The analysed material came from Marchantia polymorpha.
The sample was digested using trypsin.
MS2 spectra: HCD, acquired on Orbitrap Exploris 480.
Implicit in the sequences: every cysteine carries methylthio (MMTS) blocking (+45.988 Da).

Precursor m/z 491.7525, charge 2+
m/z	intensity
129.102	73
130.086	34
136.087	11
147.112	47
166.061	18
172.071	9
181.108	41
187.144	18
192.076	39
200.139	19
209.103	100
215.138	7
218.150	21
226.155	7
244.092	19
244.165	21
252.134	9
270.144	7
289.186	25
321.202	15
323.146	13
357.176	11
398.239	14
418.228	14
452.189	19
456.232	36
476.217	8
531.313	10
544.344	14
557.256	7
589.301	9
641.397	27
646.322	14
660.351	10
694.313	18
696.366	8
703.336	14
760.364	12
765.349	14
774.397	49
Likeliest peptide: AHNEIEAAK
ID confidence: confident
Alternatives: nothing close
Molecular formula: C41H67N13O15
Monoisotopic mass: 981.4880 Da
Precursor error: +2.5 ppm
Backbone bonds with an ion: 8 of 8
Measured neutral mass: 981.490 Da
Termini: one end was not made by the enzyme
Order taken from the database: none
Assignments:
y1-H2O 129.102
y1-NH3 130.086
y1 147.112
a2 181.108
y2-H2O 200.139
b2 209.103
y2 218.150
internal NE 244.092
y3 289.186
b3 323.146
internal NEI 357.176
y4 418.228
b4 452.189
y8 2+ 456.232
y5 531.313
y6 660.351
b6 694.313
b7 765.349
y7 774.397